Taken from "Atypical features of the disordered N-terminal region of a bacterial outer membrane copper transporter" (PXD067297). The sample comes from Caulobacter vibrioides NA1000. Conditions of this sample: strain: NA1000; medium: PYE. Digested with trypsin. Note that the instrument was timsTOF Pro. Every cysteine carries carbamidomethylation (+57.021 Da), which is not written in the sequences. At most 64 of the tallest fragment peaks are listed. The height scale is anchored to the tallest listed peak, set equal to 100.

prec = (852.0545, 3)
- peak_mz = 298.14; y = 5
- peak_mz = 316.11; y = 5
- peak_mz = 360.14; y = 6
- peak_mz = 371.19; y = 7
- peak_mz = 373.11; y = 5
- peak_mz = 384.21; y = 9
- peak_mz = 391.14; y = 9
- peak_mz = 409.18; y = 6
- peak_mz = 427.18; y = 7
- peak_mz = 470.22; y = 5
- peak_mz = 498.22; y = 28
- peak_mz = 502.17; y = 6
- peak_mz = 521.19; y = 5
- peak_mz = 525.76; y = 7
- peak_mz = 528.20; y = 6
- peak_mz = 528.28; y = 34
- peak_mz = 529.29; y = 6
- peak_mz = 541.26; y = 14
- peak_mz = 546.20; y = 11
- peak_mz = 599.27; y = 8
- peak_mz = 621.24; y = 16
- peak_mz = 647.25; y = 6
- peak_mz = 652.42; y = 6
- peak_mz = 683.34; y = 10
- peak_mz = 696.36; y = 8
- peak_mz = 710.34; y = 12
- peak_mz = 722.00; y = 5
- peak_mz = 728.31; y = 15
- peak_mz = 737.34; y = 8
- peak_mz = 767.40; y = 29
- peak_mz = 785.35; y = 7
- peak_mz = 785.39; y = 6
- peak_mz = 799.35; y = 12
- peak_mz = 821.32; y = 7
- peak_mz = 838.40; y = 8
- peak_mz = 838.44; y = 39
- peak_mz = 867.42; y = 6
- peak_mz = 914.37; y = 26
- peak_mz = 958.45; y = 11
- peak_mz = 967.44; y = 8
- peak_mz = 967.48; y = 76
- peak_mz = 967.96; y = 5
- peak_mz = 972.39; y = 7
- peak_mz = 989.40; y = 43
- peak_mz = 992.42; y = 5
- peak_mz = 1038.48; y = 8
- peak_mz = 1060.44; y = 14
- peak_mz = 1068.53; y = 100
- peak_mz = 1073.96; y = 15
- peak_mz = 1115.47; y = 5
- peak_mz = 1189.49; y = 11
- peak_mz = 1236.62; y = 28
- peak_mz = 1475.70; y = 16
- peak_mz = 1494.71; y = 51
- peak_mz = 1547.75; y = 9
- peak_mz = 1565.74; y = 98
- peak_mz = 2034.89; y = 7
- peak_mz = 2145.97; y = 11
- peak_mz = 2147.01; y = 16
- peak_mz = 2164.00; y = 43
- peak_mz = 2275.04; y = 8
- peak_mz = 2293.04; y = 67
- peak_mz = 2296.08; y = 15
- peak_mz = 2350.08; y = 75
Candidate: KAGEAAPAAAETPAEEAPAAETEEGEG
Reliability: 0.99
Mods: none
Theoretical neutral mass: 2553.1354 Da
Explained intensity: 78%
Backbone bonds with an ion: 15 of 26
Protein match: Large ribosomal subunit protein uL3 (rplC, Q9A8V3)
Residues: 229-255
Order not shown by the fragments: K1-A6, P7-A8, P13-A14, P18-A19, A20-E21, T22-E23, E26-G27
Labelled peaks: 391.14 = y4, 621.24 = y6, 821.32 = y8, 989.40 = y10, 1060.44 = y11, 1189.49 = y12, 528.28 = b6, 696.36 = b8, 767.40 = b9, 384.21 = b9 2+, 838.44 = b10, 967.48 = b11, 1068.53 = b12, 1236.62 = b14, 683.34 = b15 2+, 1494.71 = b16, 1565.74 = b17, 867.42 = b19 2+, 967.44 = b21 2+, 2164.00 = b23, 2293.04 = b24, 2350.08 = b25, 502.17 = y5-H2O, 525.76 = b12-H2O 2+, 1547.75 = b17-H2O, 958.45 = b21-H2O 2+, 2145.97 = b23-H2O, 2275.04 = b24-H2O, 298.14 = PAE internal, 316.11 = EEG internal, 360.14 = ETE internal, 427.18 = PAEE internal, 470.22 = PAAET internal, 498.22 = PAEEA internal, 541.26 = PAAAET internal, 599.27 = PAAETE internal